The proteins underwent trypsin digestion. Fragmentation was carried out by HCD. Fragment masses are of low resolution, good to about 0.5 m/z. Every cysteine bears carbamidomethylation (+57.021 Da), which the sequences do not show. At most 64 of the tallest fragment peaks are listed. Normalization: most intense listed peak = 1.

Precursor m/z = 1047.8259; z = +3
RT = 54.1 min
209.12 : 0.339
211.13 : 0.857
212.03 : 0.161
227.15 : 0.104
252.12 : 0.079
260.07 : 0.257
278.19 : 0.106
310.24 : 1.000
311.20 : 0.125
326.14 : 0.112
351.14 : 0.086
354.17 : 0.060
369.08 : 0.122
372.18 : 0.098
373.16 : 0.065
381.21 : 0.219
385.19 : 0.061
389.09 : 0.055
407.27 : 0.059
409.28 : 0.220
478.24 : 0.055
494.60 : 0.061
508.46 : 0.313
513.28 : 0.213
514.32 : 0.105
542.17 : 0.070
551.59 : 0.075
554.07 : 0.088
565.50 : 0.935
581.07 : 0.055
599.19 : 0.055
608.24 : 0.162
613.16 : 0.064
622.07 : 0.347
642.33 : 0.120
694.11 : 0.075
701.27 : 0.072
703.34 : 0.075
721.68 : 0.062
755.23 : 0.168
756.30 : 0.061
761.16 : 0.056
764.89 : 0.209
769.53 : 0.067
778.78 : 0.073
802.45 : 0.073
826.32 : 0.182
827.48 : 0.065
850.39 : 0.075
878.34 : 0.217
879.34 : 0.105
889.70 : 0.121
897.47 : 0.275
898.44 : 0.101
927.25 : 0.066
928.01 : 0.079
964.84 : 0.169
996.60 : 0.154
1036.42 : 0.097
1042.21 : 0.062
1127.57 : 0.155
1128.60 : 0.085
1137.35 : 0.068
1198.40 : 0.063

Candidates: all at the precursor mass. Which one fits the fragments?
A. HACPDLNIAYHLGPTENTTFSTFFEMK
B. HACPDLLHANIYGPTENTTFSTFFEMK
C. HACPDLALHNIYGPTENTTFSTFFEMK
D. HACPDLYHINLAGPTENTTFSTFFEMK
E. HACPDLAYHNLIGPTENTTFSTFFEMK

Candidate C: HACPDLALHNIYGPTENTTFSTFFEMK.

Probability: 0.99
Labelled peaks: 209.12 b2; 260.07 y2-H2O; 278.19 y2; 351.14 b3-H2O or y5^2; 369.08 b3; 389.09 y3-H2O; 407.27 y3; 508.46 b9^2; 554.07 y4; 565.50 b10^2; 581.07 b5; 622.07 b11^2; 694.11 b6; 701.27 y5; 703.34 b12^2; 802.45 y6; 850.39 a8; 878.34 b8; 879.34 b8 13C; 1036.42 y8; 1137.35 y9